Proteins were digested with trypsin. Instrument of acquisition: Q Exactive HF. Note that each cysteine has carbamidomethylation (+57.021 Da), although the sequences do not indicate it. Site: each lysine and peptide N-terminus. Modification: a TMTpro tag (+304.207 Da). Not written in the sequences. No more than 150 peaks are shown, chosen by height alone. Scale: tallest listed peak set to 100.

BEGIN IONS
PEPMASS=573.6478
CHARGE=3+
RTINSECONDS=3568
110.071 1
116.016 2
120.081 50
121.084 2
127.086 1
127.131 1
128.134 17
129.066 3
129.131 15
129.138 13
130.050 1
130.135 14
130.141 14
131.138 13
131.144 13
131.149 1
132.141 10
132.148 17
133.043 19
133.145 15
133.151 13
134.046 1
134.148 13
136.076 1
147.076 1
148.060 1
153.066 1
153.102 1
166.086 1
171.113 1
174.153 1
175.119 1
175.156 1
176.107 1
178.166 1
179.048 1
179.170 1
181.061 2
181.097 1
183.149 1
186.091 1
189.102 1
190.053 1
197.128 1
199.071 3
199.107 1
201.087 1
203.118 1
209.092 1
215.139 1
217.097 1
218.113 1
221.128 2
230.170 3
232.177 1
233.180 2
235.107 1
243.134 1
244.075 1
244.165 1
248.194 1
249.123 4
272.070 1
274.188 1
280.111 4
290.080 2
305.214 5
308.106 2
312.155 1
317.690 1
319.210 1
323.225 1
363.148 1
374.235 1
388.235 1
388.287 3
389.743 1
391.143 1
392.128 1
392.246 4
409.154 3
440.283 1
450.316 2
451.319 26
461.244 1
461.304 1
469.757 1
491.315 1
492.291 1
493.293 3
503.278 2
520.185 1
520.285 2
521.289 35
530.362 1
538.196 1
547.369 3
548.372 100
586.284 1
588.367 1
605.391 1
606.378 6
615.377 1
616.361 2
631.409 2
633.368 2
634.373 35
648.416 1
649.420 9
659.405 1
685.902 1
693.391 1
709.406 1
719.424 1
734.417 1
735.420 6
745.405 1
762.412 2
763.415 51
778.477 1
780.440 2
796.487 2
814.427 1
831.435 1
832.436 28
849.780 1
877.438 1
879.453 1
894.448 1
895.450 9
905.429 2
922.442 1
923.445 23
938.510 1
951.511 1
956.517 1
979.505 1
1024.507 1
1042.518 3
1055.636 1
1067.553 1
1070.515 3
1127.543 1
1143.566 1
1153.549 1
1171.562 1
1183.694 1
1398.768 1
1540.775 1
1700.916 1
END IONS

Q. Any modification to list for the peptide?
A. The answer is no.

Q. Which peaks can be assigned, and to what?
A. y1 +K at 451.319 | y2 +P at 548.372 | y3 +T at 649.420 | y4 +F at 796.487 | y5 +C at 956.517 | b1 +S at 392.246 | b2 +E at 521.289 | b3 +I at 634.373 | b4 +E at 763.415 | b5 +C at 923.445 | b6 +F at 1070.515 | b7 +T at 1171.562 | y2-H2O at 530.362 | y3-H2O at 631.409 | y4-H2O at 778.477 | y4-H2O 2+ at 389.743 | y5-H2O at 938.510 | y5-H2O 2+ at 469.757 | y6-H2O at 1067.553 | b2-H2O at 503.278 | b3-H2O at 616.361 | b4-H2O at 745.405 | b5-H2O at 905.429 | b7-H2O at 1153.549 | a2 at 493.293 | a3 at 606.378 | a4 at 735.420 | a5 at 895.450 | a6 at 1042.518 | a7 at 1143.566 | int. TP-CO at 171.113 | int. TP-H2O at 181.097 | int. TP at 199.107 | int. EI-CO at 215.139 | int. FT-CO at 221.128 | int. EI at 243.134 | int. FT at 249.123 | int. EC-H2O at 272.070 | int. CF-CO at 280.111 | int. EC at 290.080 | int. CF at 308.106 | int. CFT-H2O at 391.143 | int. CFT at 409.154 | int. ECFT at 538.196 | imm(F) at 120.081 | imm(C(cam)) at 133.043 | intact tag at 305.214 | reporter ion at 127.131 | reporter ion at 128.134 | reporter ion at 129.131 | reporter ion at 129.138 | reporter ion at 130.135 | reporter ion at 130.141 | reporter ion at 131.138 | reporter ion at 131.144 | reporter ion at 131.149 | reporter ion at 132.141 | reporter ion at 132.148 | reporter ion at 133.145 | reporter ion at 133.151 | reporter ion at 134.148 | imm(F) M+1 at 121.084 | imm(C(cam)) M+1 at 134.046

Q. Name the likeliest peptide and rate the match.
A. SEIECFTPK, confident, 99%

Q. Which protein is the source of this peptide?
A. Metabotropic glutamate receptor 5 (Grm5, P31424), residues 887 to 895.